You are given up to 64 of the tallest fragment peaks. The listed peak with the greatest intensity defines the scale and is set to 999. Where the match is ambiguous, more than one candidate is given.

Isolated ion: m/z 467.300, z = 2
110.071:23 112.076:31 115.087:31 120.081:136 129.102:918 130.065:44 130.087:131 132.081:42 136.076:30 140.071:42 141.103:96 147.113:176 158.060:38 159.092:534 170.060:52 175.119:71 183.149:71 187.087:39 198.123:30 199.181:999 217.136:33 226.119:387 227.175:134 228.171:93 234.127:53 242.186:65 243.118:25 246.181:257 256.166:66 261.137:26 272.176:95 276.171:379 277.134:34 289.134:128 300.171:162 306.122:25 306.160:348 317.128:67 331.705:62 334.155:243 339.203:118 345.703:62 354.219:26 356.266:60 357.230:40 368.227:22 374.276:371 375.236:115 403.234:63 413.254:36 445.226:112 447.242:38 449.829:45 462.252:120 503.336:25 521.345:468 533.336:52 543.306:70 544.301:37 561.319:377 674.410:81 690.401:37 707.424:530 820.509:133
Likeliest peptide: LLWFKVK, probability 99%
Mods: none | Formula: C49H76N10O8 | Theoretical neutral mass: 932.5848 Da | Intensity explained: 76% | Neutral mass: 932.585 Da | Order not shown by the fragments: none
What each peak is:
120.081,Imm-F
129.102,y1-18
130.087,y1-17
147.113,y1
159.092,Imm-W
199.181,a2
227.175,b2
228.171,y2-18
246.181,y2
272.176,internal-LW-28
276.171,internal-FK
300.171,internal-LW
306.160,internal-WF-28
334.155,internal-WF
345.703,y5-17^2
354.219,y5^2
356.266,y3-18
374.276,y3
375.236,internal-FKV
413.254,b3
447.242,internal-LWF
462.252,internal-WFK
503.336,y4-18
521.345,y4
561.319,internal-WFKV
690.401,y5-17
707.424,y5
820.509,y6

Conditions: Recorded for this sample: run type: standard. The peptide ions were fragmented by HCD. The sample consists of synthetic peptides.